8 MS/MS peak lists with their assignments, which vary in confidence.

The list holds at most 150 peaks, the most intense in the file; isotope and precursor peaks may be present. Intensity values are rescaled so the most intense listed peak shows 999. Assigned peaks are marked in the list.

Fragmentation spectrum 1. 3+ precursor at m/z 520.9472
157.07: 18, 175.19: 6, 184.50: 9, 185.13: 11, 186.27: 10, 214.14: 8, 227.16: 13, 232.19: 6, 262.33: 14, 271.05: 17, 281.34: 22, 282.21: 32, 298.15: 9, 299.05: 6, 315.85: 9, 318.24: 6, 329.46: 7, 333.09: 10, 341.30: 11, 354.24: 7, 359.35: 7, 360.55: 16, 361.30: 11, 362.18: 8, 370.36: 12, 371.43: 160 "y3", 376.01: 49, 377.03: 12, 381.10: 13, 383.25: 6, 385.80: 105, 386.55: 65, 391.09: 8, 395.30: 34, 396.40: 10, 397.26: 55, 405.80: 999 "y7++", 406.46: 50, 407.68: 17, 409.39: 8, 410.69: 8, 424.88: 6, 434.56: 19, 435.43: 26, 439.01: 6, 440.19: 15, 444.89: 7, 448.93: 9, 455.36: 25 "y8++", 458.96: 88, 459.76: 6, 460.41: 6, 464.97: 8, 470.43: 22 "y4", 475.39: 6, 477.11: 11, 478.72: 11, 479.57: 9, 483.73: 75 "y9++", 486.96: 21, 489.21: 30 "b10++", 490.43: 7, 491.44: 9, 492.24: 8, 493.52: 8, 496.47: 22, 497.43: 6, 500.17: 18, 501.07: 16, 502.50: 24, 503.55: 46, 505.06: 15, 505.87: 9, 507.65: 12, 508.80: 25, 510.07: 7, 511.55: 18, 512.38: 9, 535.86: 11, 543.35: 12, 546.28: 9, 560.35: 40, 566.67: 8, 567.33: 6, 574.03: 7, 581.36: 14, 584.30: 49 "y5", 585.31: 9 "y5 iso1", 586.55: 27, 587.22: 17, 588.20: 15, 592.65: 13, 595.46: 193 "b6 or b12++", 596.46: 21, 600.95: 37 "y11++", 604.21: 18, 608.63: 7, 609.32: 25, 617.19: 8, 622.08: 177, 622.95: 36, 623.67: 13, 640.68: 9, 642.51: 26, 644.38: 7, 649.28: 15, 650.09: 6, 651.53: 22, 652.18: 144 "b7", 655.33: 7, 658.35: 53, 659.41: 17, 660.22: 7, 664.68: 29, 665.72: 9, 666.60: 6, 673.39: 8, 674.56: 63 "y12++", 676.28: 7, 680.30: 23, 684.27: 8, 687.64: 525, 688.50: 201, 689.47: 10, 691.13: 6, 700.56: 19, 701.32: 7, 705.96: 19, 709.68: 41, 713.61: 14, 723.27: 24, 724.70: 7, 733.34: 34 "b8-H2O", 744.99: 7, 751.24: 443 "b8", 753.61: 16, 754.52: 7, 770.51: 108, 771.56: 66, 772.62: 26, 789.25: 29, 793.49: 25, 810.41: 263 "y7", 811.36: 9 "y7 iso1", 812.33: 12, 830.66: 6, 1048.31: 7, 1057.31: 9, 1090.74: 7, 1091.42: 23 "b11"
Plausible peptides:
* AAAFYAGVPENVPVR (confidence 0.99)

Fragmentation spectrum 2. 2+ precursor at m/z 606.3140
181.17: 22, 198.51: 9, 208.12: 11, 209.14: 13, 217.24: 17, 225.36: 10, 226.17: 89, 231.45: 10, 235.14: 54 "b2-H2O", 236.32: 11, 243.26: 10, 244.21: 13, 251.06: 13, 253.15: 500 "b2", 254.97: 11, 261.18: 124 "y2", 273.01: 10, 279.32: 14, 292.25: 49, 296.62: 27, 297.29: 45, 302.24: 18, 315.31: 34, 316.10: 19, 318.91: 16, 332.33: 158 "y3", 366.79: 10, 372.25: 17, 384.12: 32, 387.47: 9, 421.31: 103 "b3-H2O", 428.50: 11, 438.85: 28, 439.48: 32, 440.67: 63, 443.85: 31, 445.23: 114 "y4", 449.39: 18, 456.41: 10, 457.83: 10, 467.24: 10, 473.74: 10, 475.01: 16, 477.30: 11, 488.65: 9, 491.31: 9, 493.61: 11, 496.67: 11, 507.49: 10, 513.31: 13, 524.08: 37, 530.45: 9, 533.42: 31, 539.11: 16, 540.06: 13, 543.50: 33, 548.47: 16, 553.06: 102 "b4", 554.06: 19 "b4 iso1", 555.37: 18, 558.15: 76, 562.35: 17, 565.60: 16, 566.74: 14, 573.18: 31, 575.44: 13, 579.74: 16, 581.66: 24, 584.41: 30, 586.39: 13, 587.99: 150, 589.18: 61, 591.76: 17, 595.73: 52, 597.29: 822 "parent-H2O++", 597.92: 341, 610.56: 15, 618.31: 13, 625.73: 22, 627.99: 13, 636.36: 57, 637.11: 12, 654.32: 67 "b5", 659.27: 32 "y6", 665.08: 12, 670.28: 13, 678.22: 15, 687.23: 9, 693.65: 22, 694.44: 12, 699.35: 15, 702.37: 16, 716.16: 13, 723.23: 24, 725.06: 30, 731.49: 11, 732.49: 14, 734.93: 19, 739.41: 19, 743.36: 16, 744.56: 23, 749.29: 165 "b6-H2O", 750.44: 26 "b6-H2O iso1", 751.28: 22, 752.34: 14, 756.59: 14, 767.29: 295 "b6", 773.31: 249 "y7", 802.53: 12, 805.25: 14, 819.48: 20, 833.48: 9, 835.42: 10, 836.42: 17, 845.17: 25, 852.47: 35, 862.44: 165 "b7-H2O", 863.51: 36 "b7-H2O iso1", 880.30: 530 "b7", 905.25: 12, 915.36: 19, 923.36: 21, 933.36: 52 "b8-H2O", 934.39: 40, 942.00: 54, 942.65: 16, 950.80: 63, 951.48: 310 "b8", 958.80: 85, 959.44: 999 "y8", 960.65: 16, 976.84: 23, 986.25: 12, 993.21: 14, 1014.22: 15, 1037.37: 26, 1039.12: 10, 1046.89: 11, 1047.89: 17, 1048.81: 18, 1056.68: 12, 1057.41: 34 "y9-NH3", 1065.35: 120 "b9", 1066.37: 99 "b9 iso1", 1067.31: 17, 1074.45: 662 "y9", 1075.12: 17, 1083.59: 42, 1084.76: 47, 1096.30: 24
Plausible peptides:
* HDWNTLIANK (confidence 0.99)

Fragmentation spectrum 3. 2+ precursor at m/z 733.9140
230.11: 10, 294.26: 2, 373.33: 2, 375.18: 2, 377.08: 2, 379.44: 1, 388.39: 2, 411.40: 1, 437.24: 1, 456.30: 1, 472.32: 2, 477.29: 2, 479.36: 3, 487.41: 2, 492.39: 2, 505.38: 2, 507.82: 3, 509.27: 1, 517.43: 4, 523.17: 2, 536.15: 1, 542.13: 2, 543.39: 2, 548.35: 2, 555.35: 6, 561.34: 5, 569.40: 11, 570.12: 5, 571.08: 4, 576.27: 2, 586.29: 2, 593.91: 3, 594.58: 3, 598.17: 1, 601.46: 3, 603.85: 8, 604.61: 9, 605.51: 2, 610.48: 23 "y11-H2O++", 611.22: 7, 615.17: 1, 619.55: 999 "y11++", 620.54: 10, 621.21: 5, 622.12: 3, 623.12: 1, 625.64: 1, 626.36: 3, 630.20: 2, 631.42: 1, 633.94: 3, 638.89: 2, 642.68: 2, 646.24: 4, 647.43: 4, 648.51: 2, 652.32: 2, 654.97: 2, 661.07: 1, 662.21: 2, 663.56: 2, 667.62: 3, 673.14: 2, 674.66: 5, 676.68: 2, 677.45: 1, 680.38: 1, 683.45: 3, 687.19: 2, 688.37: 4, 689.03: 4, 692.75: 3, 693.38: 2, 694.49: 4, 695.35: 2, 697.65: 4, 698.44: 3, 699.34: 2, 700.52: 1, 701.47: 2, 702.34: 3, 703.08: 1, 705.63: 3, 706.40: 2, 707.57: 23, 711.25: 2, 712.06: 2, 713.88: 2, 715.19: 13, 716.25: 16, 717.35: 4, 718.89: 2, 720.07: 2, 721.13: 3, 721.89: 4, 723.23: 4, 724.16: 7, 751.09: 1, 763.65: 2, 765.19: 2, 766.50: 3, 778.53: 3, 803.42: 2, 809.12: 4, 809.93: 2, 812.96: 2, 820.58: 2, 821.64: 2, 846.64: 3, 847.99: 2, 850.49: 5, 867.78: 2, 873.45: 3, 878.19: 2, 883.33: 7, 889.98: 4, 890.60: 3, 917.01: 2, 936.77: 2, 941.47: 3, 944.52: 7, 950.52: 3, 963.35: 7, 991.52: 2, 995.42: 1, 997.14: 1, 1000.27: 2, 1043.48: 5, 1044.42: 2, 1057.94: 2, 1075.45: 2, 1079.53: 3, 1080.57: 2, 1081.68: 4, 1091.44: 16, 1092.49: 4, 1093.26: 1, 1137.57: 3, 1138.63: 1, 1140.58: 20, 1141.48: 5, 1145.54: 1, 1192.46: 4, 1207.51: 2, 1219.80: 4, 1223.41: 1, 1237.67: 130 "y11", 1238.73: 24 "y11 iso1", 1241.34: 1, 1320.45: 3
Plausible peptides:
* TQPPVANIEELKK (confidence 0.60)

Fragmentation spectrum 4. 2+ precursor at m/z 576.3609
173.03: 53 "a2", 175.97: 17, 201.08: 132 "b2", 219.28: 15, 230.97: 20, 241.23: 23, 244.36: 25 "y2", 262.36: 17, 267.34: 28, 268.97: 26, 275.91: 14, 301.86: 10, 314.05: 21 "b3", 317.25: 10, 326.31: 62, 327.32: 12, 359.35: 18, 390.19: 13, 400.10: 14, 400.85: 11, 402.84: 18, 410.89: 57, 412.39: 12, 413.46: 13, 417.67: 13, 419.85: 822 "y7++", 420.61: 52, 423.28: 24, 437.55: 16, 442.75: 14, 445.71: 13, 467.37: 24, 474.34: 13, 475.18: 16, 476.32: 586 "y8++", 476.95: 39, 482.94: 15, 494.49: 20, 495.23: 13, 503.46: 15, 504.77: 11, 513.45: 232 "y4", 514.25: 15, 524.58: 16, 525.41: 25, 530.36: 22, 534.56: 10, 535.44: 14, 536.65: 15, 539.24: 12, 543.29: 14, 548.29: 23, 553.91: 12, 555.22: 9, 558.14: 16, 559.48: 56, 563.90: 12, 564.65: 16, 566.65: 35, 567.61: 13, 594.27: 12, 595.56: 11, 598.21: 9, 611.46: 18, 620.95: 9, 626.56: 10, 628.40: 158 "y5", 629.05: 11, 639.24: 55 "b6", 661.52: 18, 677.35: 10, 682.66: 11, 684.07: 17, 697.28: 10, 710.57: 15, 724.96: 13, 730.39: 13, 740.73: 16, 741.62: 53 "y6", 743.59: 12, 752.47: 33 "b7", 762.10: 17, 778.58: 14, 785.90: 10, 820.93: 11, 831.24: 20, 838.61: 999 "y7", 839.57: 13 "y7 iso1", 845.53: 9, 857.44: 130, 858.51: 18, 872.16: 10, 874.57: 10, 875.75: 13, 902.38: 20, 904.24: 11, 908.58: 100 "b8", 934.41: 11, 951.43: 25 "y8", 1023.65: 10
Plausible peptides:
* SLLPLDLRPK (confidence 0.99)

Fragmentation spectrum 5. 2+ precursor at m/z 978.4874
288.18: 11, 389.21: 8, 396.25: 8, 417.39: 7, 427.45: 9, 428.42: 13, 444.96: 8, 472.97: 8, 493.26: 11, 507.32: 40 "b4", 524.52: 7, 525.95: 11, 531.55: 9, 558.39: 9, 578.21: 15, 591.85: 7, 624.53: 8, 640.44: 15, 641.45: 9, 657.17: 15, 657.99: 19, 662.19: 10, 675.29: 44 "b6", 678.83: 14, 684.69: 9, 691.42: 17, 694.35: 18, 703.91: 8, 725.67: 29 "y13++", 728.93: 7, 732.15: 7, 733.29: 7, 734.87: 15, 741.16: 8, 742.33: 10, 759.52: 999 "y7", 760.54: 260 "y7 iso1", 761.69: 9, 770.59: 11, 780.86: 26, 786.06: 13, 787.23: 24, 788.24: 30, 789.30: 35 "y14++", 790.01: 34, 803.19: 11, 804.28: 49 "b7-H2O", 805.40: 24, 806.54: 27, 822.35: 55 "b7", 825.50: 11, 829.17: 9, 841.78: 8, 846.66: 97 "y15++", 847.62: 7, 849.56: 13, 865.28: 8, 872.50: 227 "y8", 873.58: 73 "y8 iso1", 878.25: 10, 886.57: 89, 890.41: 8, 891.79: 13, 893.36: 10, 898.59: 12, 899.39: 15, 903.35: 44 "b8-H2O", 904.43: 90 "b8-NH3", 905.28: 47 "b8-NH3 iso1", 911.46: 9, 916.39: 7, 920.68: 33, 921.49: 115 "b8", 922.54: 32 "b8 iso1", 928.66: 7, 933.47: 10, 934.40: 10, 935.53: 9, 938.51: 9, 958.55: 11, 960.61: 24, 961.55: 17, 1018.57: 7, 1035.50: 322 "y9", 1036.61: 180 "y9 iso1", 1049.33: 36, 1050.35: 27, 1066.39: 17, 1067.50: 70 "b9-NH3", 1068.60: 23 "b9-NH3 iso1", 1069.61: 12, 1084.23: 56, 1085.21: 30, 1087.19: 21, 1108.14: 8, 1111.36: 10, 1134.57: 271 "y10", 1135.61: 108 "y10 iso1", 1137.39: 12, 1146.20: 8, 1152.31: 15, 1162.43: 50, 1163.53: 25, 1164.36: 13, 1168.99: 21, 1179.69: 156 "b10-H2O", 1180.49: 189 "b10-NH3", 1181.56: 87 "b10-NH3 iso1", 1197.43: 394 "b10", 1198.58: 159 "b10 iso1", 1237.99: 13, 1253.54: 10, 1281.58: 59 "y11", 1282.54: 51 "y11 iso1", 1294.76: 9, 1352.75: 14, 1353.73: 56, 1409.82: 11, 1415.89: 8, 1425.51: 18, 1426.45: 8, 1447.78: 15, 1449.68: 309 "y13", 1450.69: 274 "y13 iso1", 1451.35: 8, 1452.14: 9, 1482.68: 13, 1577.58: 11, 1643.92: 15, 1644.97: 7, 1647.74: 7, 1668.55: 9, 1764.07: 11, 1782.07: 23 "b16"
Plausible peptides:
* TYNQPAFVYIPMGGELR (confidence 0.99)

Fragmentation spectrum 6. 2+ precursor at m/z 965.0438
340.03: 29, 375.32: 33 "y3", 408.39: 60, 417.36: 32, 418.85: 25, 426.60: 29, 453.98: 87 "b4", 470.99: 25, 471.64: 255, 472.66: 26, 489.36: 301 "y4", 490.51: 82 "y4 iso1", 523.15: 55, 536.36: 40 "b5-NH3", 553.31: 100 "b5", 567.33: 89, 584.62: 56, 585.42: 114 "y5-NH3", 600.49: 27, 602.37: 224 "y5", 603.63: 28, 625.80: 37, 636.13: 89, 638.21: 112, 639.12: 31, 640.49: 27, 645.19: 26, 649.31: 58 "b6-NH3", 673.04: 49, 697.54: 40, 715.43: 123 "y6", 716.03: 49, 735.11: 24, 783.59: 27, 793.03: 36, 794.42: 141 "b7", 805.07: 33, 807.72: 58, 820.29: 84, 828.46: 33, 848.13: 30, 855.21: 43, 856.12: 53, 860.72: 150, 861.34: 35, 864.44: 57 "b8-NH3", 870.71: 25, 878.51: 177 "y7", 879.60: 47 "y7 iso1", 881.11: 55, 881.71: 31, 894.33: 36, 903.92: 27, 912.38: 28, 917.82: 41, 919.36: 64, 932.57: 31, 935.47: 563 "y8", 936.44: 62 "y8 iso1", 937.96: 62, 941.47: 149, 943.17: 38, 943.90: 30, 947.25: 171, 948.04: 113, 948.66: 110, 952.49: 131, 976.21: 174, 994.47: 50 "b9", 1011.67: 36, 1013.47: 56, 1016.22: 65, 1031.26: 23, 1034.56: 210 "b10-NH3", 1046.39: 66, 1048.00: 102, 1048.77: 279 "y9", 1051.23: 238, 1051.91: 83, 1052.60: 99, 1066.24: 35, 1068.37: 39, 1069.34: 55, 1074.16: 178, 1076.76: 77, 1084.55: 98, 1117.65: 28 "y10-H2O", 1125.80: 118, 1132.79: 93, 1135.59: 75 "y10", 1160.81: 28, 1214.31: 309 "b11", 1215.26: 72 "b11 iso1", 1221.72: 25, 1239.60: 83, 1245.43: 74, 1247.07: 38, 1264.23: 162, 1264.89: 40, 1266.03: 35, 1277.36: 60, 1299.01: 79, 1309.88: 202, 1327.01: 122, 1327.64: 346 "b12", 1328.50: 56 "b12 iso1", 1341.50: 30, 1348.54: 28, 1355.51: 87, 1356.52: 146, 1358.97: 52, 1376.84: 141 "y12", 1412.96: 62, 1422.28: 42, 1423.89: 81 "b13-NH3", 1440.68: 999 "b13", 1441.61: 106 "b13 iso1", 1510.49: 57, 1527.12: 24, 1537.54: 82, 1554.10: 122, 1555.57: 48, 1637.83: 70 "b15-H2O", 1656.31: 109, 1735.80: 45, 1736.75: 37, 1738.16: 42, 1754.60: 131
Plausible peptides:
* NPEIVLQSIGYLLNTVR (confidence 0.99)

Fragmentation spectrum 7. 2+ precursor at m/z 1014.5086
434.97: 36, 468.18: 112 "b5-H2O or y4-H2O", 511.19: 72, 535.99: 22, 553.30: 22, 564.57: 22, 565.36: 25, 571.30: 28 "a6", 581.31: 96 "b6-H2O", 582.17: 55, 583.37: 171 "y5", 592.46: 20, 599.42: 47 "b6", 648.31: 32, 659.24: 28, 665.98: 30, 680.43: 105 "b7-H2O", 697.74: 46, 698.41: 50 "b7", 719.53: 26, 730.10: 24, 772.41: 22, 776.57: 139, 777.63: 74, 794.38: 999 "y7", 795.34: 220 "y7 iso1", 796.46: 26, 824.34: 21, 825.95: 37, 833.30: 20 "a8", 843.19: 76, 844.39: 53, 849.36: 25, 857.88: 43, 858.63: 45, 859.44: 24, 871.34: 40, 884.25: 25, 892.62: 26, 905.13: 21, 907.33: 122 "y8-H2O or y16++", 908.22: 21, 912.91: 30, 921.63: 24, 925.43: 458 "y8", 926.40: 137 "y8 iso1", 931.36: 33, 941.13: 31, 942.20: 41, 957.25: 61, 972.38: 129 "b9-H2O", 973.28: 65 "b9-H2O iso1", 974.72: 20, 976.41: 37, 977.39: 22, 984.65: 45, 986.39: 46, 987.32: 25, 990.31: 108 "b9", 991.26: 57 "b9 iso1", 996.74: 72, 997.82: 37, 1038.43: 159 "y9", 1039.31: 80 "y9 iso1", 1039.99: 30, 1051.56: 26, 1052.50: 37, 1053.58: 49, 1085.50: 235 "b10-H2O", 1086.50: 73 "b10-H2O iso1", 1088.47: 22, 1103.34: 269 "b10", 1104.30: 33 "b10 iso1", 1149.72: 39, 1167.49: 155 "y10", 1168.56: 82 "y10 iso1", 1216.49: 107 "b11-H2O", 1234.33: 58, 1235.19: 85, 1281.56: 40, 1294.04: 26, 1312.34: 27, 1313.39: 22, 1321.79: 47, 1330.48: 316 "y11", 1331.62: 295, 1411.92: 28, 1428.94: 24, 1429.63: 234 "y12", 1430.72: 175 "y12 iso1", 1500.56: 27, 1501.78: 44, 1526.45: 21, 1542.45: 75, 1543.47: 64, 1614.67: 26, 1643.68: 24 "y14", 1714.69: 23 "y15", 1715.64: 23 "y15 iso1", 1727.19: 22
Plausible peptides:
* DVVATIVYEIMPNPSDHK (confidence 0.99)

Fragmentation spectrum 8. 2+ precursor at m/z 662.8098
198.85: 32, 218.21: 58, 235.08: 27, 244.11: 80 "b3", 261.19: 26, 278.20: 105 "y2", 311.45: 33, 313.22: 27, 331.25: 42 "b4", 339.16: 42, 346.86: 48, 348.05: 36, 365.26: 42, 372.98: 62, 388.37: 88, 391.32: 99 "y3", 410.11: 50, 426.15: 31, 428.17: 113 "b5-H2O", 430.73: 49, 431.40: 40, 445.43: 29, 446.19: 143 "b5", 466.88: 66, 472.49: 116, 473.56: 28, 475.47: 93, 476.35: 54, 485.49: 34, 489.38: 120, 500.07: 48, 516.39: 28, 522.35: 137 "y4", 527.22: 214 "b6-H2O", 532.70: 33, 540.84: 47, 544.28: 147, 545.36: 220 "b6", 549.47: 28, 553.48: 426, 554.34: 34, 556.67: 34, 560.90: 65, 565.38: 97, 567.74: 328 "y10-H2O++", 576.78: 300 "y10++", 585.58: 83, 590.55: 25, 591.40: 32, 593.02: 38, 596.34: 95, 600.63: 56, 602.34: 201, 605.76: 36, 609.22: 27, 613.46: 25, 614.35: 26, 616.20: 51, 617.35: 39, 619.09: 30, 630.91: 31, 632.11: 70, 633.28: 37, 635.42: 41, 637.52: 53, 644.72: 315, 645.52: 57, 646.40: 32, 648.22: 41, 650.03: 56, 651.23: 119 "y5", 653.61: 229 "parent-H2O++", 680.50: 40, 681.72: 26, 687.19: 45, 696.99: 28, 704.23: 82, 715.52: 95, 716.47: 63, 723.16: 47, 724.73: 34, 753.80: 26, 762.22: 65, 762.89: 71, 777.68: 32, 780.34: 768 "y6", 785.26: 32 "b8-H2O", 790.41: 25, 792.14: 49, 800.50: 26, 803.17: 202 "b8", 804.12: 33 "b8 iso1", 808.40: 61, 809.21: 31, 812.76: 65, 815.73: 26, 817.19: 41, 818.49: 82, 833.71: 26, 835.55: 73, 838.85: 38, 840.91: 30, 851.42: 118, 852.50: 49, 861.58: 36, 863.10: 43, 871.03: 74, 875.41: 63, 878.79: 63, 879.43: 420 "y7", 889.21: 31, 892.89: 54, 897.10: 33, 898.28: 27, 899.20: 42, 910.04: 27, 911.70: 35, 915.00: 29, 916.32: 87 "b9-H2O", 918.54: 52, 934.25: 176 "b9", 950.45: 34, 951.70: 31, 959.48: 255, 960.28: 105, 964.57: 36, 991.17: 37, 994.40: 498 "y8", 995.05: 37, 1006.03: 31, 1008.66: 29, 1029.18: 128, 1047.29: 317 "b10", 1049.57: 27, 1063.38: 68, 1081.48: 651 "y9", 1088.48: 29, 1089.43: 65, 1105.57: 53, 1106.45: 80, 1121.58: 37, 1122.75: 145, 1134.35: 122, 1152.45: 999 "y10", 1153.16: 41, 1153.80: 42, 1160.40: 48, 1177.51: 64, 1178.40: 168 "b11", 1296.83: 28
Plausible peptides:
* TAASDVEEMIMK (confidence 0.99)

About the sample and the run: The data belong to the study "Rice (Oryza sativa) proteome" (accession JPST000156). The sample originates from Oryza sativa. Cleaved with trypsin. Instrument = LTQ Orbitrap. Expect fragment mass errors of up to 0.5 m/z.